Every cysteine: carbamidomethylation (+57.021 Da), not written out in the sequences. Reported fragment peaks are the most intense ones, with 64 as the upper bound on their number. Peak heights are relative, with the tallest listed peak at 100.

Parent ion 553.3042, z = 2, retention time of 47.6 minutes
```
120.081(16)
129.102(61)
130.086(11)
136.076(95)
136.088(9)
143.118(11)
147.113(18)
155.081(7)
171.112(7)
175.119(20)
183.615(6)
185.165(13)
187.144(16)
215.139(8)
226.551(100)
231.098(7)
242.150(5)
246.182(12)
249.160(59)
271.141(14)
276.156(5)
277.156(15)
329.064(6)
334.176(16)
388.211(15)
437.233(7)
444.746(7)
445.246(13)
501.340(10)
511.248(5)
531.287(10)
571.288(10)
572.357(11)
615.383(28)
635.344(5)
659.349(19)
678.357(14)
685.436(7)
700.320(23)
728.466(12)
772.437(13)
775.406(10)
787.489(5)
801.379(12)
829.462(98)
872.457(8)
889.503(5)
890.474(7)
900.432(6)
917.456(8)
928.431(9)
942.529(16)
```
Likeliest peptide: YLGLQENIR - firm, 99%
Error: +1.0 ppm | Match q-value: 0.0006 | Stretches of unproven order: E6-I8
Peaks accounted for:
- imm Y, 136.076
- internal LG-CO, 143.118
- internal LG, 171.112
- y1, 175.119
- internal LQ, 242.150
- a2, 249.160
- b2, 277.156
- b3, 334.176
- y4, 531.287
- y5, 659.349
- y6, 772.437
- b7-NH3, 801.379
- y7, 829.462
- y8, 942.529

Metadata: Species sampled: Fomitopsis pinicola. Cleavage enzyme: trypsin. Measured on Orbitrap Exploris 480.